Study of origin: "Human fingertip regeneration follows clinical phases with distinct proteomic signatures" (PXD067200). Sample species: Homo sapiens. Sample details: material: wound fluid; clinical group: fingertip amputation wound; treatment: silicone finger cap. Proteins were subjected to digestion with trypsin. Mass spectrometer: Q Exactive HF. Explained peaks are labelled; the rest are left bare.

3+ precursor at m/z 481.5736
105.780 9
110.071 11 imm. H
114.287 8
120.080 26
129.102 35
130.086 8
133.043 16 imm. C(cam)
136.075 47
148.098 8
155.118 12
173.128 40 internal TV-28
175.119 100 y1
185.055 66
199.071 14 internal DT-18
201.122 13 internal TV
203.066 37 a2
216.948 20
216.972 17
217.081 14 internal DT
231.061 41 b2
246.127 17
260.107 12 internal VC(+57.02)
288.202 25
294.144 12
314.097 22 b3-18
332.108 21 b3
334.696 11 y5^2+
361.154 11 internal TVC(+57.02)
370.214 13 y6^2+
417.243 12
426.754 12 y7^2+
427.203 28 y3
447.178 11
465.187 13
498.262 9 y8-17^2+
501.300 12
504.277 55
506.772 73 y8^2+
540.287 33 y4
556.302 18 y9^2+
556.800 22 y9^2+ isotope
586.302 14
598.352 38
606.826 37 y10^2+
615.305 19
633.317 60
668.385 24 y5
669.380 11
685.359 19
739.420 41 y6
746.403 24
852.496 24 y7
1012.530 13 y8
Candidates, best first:
#1 DDTVC(+57.02)LAKLHDR (secure, 99%)
Mods: carbamidomethylation on C5; Calculated monoisotopic mass: 1441.6984 Da; Precursor mass error: +0.4 ppm; Intensity explained: 54%; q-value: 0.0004; Taxon: Homo sapiens; Neutral mass: 1441.699 Da; Order not fixed by the main ion series: H10-D11